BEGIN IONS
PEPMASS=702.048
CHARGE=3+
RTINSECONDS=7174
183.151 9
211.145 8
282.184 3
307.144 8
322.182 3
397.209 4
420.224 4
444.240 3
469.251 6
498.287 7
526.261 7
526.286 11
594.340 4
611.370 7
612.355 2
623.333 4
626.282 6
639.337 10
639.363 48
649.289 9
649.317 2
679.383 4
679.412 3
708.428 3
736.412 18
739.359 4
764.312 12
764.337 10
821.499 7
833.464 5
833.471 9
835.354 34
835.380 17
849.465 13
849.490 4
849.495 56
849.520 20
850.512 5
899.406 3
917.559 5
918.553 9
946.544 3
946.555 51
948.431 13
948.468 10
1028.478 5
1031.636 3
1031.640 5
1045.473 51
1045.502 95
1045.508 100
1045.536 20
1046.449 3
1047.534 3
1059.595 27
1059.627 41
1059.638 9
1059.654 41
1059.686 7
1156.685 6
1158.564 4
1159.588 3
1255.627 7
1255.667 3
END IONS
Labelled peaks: 307.144 -> y2 | 420.224 -> y3 | 649.289 -> y5 | 764.312 -> y6 | 835.354 -> y7 | 948.431 -> y8 | 1045.502 -> y9 | 1158.564 -> y10 | 1255.627 -> y11 | 526.286 -> b5 | 639.363 -> b6 | 736.412 -> b7 | 849.495 -> b8 | 946.555 -> b9 | 1059.638 -> b10 | 1156.685 -> b11 | 1028.478 -> y9-NH3 | 849.465 -> y15-H2O^2+ | 821.499 -> a8 | 918.553 -> a9 | 1031.636 -> a10 | 211.145 -> int IP | 397.209 -> int PLAD | 469.251 -> int IFAH
Leading candidate: GIFAHIPIPIPLADNDLC[Carbamidomethyl]K
Confidence: 99%
Modified residues: carbamidomethylation on C18
Elemental formula: C97H154N24O26S
Theoretical neutral mass: 2103.1187 Da
Intensity explained: 48%
Bond coverage: 12 of 18
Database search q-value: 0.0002
Organism: Fasciola hepatica
Observed mass: 2103.122 Da

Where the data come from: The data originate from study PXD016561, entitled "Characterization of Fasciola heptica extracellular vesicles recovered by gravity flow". Sample source (organism): Fasciola hepatica. Extracellular vesicles from 5 h adult worm excretory-secretory culture, concentrated by gravity flow dialysis (1000 kDa) and 0.2 µm filtered; in-solution trypsin digestion, C18 stage tip, nanoLC-ESI-MS/MS on Orbitrap Fusion, Mascot/Scaffold search. Sample conditions: material: extracellular vesicles from excretory-secretory products; time: adult stage, 5 h culture; extract: gravity flow dialysis isolation. The digest was prepared with trypsin.